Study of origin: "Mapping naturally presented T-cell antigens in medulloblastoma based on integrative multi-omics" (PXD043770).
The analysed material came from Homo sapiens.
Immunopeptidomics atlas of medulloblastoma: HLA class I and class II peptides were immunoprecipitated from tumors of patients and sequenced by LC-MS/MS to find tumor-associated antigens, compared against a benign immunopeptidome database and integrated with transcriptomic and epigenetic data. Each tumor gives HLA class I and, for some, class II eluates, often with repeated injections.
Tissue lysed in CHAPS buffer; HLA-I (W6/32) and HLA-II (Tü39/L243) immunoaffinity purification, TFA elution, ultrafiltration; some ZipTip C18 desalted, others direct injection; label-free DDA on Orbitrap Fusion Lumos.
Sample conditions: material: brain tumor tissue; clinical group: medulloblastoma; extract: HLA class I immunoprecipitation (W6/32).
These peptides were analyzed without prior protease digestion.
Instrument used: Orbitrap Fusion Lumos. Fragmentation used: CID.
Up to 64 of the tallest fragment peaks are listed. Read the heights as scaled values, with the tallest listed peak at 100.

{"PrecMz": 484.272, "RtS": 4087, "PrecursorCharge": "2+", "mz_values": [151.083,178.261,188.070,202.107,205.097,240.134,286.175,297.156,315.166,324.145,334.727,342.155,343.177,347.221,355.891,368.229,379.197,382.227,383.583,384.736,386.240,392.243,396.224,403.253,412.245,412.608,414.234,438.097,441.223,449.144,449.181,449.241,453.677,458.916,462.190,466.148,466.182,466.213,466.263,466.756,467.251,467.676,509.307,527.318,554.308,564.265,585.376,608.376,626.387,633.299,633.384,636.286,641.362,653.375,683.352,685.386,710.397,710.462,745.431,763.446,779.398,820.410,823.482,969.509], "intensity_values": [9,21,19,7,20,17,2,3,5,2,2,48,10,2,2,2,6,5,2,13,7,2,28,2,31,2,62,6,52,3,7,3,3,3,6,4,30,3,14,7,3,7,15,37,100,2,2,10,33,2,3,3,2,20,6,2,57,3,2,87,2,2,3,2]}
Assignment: GSLGVLVHW
Chance of being right: 99%
Modifications: none
Molecular formula: C46H70N12O11
Calculated mass: 966.5287 Da
Bonds covered: 7 of 8
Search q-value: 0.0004
Taxon: Homo sapiens
Measured neutral mass: 966.529 Da
Stretches of unproven order: G1-S2
Matched peaks: 205.097 is y(1) | 342.155 is y(2) | 441.223 is y(3) | 554.308 is y(4) | 653.375 is y(5) | 710.397 is y(6) | 823.482 is y(7) | 412.245 is y(7)²⁺ | 315.166 is b(4) | 414.234 is b(5) | 527.318 is b(6) | 626.387 is b(7) | 763.446 is b(8) | 382.227 is b(8)²⁺ | 324.145 is y(2)-H2O | 240.134 is b(3)-H2O | 297.156 is b(4)-H2O | 396.224 is b(5)-H2O | 509.307 is b(6)-H2O | 608.376 is b(7)-H2O | 745.431 is b(8)-H2O | 386.240 is a(5)